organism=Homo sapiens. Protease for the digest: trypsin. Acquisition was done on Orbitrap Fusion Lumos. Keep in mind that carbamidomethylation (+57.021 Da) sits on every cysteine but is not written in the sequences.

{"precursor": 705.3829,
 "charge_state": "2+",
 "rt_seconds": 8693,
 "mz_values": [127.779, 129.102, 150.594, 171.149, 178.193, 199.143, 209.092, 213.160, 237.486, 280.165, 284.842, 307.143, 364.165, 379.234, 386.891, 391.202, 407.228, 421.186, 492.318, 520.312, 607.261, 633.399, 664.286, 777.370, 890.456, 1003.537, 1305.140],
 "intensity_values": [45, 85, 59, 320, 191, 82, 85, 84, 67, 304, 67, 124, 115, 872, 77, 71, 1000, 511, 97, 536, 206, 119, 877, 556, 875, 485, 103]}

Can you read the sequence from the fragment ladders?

A precursor at m/z 705.3829 with charge 2+ means a neutral mass of 1408.751 Da.

y ions read from the C-terminal end; the starting point is water plus a proton (19.018):
y2 307.143: +288.125 = perhaps C(+57.02) + K (order unknown)
y3 364.165: +57.022 = G
y4 421.186: +57.021 = G
y5 607.261: +186.075 = W
y6 664.286: +57.025 = G
y7 777.370: +113.084 = L/I
y8 890.456: +113.086 = L/I
y9 1003.537: +113.081 = L/I
Taking the last y ion from MH+ leaves 406.22 = a stretch that the mass alone does not identify

b series, read from the N-terminus, starting from a proton (1.007):
b2 209.092: +208.085 = perhaps A + H (order unknown)
b4 407.228: +198.136 = maybe V + V
b5 520.312: +113.084 = L/I
b6 633.399: +113.087 = L/I

These steps get as far as <gap 208.085><gap 198.136>LLLGWGG<gap 288.125>, leaving the gaps open. L = Leu or Ile.

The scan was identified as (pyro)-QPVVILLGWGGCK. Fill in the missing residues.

- (pyro)-QP: calculated 208.085, observed 208.085
- VV: calculated 198.137, observed 198.136
- C(cam)K: calculated 288.126, observed 288.125
Whole peptide: calculated 1408.754 Da, measured 1408.751.

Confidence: 0.99
Peak assignments: 407.23 b(4)+, 664.29 y(6)+, 890.46 y(8)+, 379.23 a(4)+, 777.37 y(7)+, 520.31 b(5)+, 421.19 y(4)+, 1003.54 y(9)+, 171.15 internal VV-CO, 280.17 a(3)+, 607.26 y(5)+, 307.14 y(2)+, 633.40 b(6)+, 364.17 y(3)+, 492.32 a(5)+, 129.10 y(1)-H2O+, 209.09 b(2)+, 213.16 internal VI, 199.14 internal VV